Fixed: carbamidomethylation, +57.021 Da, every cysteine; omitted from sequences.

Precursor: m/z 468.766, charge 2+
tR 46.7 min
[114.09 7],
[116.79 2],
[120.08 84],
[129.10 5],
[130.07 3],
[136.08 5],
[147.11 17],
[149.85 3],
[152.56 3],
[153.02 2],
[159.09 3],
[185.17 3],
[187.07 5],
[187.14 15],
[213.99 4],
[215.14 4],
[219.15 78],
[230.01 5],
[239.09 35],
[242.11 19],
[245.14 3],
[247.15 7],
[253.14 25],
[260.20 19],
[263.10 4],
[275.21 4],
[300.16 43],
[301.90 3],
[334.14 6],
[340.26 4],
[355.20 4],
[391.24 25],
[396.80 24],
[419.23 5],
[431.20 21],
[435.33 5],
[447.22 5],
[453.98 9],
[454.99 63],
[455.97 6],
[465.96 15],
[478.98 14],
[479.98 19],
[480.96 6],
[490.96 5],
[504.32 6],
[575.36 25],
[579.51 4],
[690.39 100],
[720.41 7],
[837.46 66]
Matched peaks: 690.39 is y6; 120.08 is immonium F; 219.15 is a2; 837.46 is y7; 300.16 is int. DAL; 575.36 is y5; 391.24 is y3; 431.20 is int. DALM; 260.20 is y2; 147.11 is y1; 247.15 is b2; 504.32 is y4; 334.14 is int. FDA; 187.07 is int. DA; 419.23 is y7^2; 129.10 is y1-H2O; 447.22 is int. FDAL; 263.10 is int. FD
Call: VFDALMLK - almost certain
Modifications: none
Formula: C44H73N9O11S
Monoisotopic mass: 935.5150 Da
Share of listed intensity explained: 61%
Bond coverage: 7 of 7
Neutral mass: 935.517 Da

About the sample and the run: Species: Homo sapiens. Precursors were fragmented using HCD.